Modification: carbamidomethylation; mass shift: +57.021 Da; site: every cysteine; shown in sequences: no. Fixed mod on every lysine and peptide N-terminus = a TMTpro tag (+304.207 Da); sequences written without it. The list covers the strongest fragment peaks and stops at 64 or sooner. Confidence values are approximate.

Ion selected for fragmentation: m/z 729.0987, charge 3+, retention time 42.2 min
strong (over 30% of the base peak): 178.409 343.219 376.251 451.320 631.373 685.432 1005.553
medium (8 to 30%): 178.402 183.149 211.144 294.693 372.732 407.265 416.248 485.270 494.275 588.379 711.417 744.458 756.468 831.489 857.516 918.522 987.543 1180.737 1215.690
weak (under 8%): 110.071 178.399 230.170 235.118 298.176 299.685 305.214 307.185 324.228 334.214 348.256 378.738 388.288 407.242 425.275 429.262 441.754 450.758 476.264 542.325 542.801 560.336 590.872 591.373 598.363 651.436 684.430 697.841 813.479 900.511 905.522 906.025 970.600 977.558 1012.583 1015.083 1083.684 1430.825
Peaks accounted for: 110.071: H immonium; 183.149: int PL-CO; 211.144: int PL; 235.118: int PH; 294.693: y2++; 298.176: int SPL; 305.214: cleaved tag; 324.228: int PLL; 343.219: y3++; 348.256: a1; 376.251: b1; 378.738: y4++; 425.275: int PLLT; 429.262: y5++; 451.320: y1; 542.325: b3-H2O; 560.336: b3; 588.379: y2; 590.872: y8++; 591.373: y8++ isotope; 631.373: b4; 685.432: y3; 744.458: b5; 756.468: y4; 813.479: y13++; 831.489: b6; 857.516: y5; 900.511: b7-H2O; 905.522: y15++; 906.025: y15++ isotope; 918.522: b7; 970.600: y6; 977.558: a8; 987.543: b8-H2O; 1005.553: b8; 1083.684: y7; 1180.737: y8; 1215.690: b10
Best match: APSALSSSPLLTAPHK
Assignment confidence: 99%
Error: -0.9 ppm; Backbone bonds with an ion: 14 of 15

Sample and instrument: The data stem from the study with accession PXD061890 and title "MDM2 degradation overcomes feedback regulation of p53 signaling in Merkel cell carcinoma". Origin (species): Homo sapiens. Digestion of the proteins employed trypsin. Acquisition details: instrument Orbitrap Fusion Lumos, fragmentation HCD.